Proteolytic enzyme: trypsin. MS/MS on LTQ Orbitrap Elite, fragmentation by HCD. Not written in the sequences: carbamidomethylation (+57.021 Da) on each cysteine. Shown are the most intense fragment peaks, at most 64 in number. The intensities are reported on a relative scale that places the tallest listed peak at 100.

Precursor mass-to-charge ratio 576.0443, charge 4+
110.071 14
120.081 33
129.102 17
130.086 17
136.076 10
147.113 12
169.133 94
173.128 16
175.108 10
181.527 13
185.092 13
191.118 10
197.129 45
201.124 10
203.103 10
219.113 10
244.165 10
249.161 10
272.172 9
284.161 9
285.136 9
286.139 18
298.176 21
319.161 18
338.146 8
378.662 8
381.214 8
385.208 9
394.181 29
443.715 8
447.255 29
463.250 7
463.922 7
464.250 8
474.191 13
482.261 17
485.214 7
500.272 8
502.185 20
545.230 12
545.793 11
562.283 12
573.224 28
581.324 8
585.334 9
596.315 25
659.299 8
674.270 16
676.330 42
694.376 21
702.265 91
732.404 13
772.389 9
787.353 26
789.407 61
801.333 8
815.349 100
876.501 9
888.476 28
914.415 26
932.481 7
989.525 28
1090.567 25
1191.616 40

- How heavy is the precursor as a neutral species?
  2300.148 Da, the result of (m/z minus 1.00728) times 4.

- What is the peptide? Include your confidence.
  GCFHAEIVPVTTTVLNDKGDK
Match probability: 99%

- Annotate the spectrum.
  110.071: Imm-H, 120.081: Imm-F, 129.102: y(1)-H2O, 130.086: y(1)-NH3, 147.113: y(1), 169.133: int(VP-CO), 173.128: int(VT-CO), 175.108: int(TT-CO), 185.092: int(TT-H2O), 197.129: int(VP), 201.124: int(VT), 203.103: int(TT), 285.136: int(FH), 298.176: int(PVT), 319.161: y(3), 338.146: int(HAE), 447.255: y(4), 463.250: y(13)+++, 474.191: a(4), 485.214: int(FHAE), 500.272: int(PVTTT), 502.185: b(4), 545.230: a(5), 545.793: y(10)++, 562.283: y(5), 573.224: b(5), 596.315: y(11)++, 659.299: y(6)-NH3, 674.270: a(6), 676.330: y(6), 694.376: y(13)++, 702.265: b(6), 772.389: y(7)-NH3, 787.353: a(7), 789.407: y(7), 815.349: b(7), 888.476: y(8), 914.415: b(8), 989.525: y(9), 1090.567: y(10), 1191.616: y(11)